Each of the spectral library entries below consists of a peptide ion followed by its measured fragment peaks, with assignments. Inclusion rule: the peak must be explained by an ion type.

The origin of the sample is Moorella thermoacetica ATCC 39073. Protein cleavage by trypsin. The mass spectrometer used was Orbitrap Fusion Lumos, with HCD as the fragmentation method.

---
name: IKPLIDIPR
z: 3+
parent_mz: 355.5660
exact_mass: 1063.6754
m_z: [136.590,157.109,158.093,175.119,183.149,201.123,211.144,225.159,226.154,229.117,242.186,255.145,272.172,311.244,321.229,322.212,324.229,326.169,339.240,342.203,385.256,412.255,424.330,435.296,439.255,452.324,467.301,476.303,483.259,500.283,613.367,680.435,726.453,823.506]
abundance: [0.04,0.02,0.07,0.53,0.34,0.14,0.30,0.04,0.03,0.03,0.05,0.39,1.00,0.07,0.04,0.05,0.06,0.03,0.13,0.03,0.66,0.03,0.08,0.08,0.38,0.05,0.02,0.03,0.04,0.81,0.15,0.04,0.11,0.14]
assignment: ["y2 2+","y1-H2O","y1-NH3","y1","int(PL-CO)","int(ID-CO)","int(PL)","b2-NH3","int(KP)","int(ID)","b2","y2-NH3","y2","a3","b3-H2O","b3-NH3","int(PLI)","int(DIP)","b3","int(LID)","y3","y7 2+","a4","b4-NH3","int(PLID)","b4","y8-H2O 2+","y8 2+","y4-NH3","y4","y5","b6","y6","y7"]
ID confidence: secure, 99%

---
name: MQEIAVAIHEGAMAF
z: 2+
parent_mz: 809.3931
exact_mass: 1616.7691
m_z: [110.072,120.081,166.086,232.113,237.124,240.098,243.080,258.108,260.107,322.188,324.130,361.155,371.194,372.124,389.149,395.168,502.231,762.325,875.409,876.411,946.451,1045.521,1046.523,1116.548,1229.639]
abundance: [0.29,0.31,0.16,0.07,0.12,0.09,0.30,0.34,1.00,0.08,0.07,0.07,0.11,0.14,0.82,0.13,0.08,0.33,0.08,0.09,0.13,0.10,0.13,0.13,0.15]
assignment: ["immonium H","immonium F","y1","a2","y2","int(EGA-H2O)","b2-NH3","int(EGA)","b2","int(AIH)","int(HEG)","a3","int(QEI)","b3-NH3","b3","int(HEGA)","b4","y7","y8","y8 M+1","y9","y10","y10 M+1","y11","y12"]
ID confidence: secure, 99%

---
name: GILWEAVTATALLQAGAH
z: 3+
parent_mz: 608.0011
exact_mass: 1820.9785
m_z: [110.071,143.118,145.097,155.082,156.077,157.134,159.092,171.113,173.091,185.129,199.180,200.101,201.086,201.124,227.114,227.177,242.150,284.136,284.197,288.133,298.661,316.129,328.163,355.170,387.168,441.247,466.205,470.277,483.229,486.234,500.254,596.315,599.322,670.365,709.397,780.440,881.484,923.501,952.525,1035.568,1053.560,1095.567]
abundance: [0.17,0.92,0.12,0.08,0.73,0.06,0.33,0.40,0.15,0.08,0.14,0.09,0.08,0.12,0.12,0.07,0.15,0.42,0.37,0.08,0.08,0.25,0.11,0.77,0.24,0.09,0.62,0.14,0.52,0.12,0.13,1.00,0.18,0.18,0.56,0.37,0.43,0.09,0.18,0.11,0.29,0.11]
assignment: ["immonium H","a2","int(TA-CO)","int(TA-H2O)","y1","int(AL-CO)","immonium W","b2","int(TA)","int(AL)","int(IL-CO)","int(QA)","int(EA)","int(VT)","y2","int(IL)","int(LQ)","y3","b3","int(WE-CO)","y6 2+","int(WE)","int(QAGA)","y4","int(WEA)","y9 2+","y5-NH3","b4","y5","int(WEAV)","int(LWEA)","y6","b5","b6","y7","y8","y9","b9-H2O","y10","y11-H2O","y11","b11-H2O"]
ID confidence: secure, 99%

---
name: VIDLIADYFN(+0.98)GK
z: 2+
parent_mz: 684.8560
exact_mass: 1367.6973
m_z: [120.081,129.103,136.076,147.113,157.134,185.129,185.165,186.124,199.180,201.124,204.134,213.160,227.176,229.118,251.103,279.099,300.156,301.152,311.139,319.161,328.187,342.203,350.135,426.165,441.271,448.221,455.287,463.218,466.230,497.206,629.294,744.320,797.344,815.354,910.428,911.411,928.442,1041.527,1138.545,1156.554,1269.647]
abundance: [0.20,0.08,0.14,0.09,0.13,0.06,1.00,0.10,0.07,0.15,0.28,0.35,0.04,0.18,0.03,0.03,0.09,0.07,0.03,0.54,1.00,0.28,0.11,0.05,0.24,0.08,0.03,0.03,0.33,0.04,0.33,0.26,0.09,0.73,0.06,0.04,0.43,0.17,0.08,0.61,0.04]
assignment: ["immonium F","y1-H2O","immonium Y","y1","int(IA-CO)","int(IA)","a2","y2-H2O","int(LI-CO)","int(ID-CO)","y2","b2","int(LI)","int(ID)","int(DY-CO)","int(DY)","int(IAD)","y3-H2O","int(YF)","y3","b3","int(IDL)","int(ADY)","int(DYF)","b4","y4-H2O","int(IDLI)","int(IADY)","y4","int(ADYF)","y5","y6","y7-H2O","y7","y8-H2O","y8-NH3","y8","y9","y10-H2O","y10","y11"]
ID confidence: secure, 99%